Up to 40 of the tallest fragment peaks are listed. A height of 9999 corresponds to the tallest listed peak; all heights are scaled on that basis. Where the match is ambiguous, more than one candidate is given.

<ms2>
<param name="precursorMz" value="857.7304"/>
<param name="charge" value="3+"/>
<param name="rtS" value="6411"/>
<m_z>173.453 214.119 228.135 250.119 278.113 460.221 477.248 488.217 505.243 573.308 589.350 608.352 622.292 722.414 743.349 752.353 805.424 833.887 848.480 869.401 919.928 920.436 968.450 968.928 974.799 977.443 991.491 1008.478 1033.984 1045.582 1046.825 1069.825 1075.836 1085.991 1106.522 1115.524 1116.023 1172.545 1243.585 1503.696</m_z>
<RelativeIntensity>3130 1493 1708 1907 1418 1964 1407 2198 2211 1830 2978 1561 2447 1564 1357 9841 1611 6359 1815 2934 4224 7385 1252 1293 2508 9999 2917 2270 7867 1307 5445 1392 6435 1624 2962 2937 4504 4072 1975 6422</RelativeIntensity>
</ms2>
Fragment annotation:
589.350 y5+
805.424 y7+ +SE
991.491 y9+ +GE
1106.522 y10+ +D
1243.585 y11+ +H
622.292 y11++
1503.696 y13+ +PY
752.353 y13++
833.887 y14++ +Y
869.401 y15++ +A
919.928 y16++ +T
977.443 y17++ +D
1033.984 y18++ +I
1115.524 y19++ +Y
1172.545 y20++ +N
228.135 b3+ +AGV
505.243 b5+ +NY
743.349 y13-H2O++
968.450 y17-H2O++
968.928 y17-NH3++
488.217 b5-NH3+
477.248 a5+
214.119 internal VN
250.119 internal NY-CO
278.113 internal NY
920.436 y16++ iso1
1116.023 y19++ iso1
Assignment: AGVNYIDTAYPYHDGESEPFLGR (prob. 0.99)
Mods: none | Calculated mass: 2570.1714 Da | Mass error: -0.8 ppm | Matched intensity: 75% | Backbone bonds with an ion: 13 of 22 | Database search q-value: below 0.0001 | Protein's organism: Enterocloster hominis

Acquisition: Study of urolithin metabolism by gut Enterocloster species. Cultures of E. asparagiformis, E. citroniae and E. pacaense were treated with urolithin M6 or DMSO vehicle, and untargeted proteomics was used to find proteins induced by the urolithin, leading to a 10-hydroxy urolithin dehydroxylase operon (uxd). Recorded for this sample: material: cell lysate; treatment: vehicle (DMSO); time: 4 h. enzyme=trypsin. Tandem mass spectra were obtained on Orbitrap Fusion.